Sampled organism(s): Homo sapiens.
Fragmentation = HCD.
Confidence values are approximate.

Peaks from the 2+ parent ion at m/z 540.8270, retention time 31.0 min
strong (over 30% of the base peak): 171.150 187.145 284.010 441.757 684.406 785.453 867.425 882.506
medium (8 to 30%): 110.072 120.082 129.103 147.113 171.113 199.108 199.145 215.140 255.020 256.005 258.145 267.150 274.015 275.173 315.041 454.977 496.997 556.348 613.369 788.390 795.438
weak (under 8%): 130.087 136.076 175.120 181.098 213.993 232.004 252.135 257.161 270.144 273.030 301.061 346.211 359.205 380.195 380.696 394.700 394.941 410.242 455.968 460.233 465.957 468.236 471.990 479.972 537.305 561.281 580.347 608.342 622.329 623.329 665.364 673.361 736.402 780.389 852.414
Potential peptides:
1. VVPTAGPLAQK - 99%
Modifications: none; Calculated monoisotopic mass: 1079.6339 Da; Matched intensity: 50%; Backbone bonds with an ion: 8 of 10; Protein: Sialic acid-binding Ig-like lectin 10 (SIGLEC10, Q96LC7); Taxon: Homo sapiens; Measured neutral mass: 1079.639 Da; Residues whose order the peaks leave open: P7-L8
Peak assignments: y1-H2O = 129.103, y1-NH3 = 130.087, y1 = 147.113, int. PT-CO = 171.113, a2 = 171.150, int. PT-H2O = 181.098, int. PT = 199.108, b2 = 199.145, int. PTA-H2O = 252.135, y2-H2O = 257.161, y2-NH3 = 258.145, int. PTA = 270.144, y2 = 275.173, y3 = 346.211, int. PLAQ = 410.242, y9^2 = 441.757, int. PTAGPL = 537.305, y5 = 556.348, y6 = 613.369, y7 = 684.406, y8 = 785.453, y9 = 882.506